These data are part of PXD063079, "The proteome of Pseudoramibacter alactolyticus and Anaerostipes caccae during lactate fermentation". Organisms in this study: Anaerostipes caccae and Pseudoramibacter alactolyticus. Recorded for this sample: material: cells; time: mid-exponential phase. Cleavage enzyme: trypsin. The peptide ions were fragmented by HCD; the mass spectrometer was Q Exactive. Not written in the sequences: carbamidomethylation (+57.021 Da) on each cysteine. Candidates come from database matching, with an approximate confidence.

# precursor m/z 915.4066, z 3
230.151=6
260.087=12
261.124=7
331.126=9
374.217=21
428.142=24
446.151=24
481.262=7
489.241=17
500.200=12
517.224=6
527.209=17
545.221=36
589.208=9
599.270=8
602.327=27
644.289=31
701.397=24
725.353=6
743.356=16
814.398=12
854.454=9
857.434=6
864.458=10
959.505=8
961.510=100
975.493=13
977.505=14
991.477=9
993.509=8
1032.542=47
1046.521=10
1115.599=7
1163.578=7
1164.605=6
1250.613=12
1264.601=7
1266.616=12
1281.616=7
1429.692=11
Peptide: SGDADVVVAGGCENM[Oxidation]SM[Oxidation]APYVLDQAR (0.99)
Modifications: oxidation on M15 and oxidation on M17; Elemental formula: C111H178N32O43S3; Error: +3.4 ppm; Intensity explained: 73%; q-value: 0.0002; Protein's organism: Anaerostipes caccae; Precursor neutral mass: 2743.198 Da; Order taken from the database: S1-D3, G10-M15, S16-M17, Q24-R26
Fragment assignments: {"b3": 260.087, "PY internal": 261.124, "b4": 331.126, "y3": 374.217, "b5-H2O": 428.142, "b5": 446.151, "y8^2": 481.262, "y4": 489.241, "a6": 517.224, "b6-H2O": 527.209, "b6": 545.221, "y5": 602.327, "b7": 644.289, "y6": 701.397, "b8-H2O": 725.353, "b8": 743.356, "b9": 814.398, "y7": 864.458, "y8": 961.510, "y9": 1032.542, "y11": 1266.616}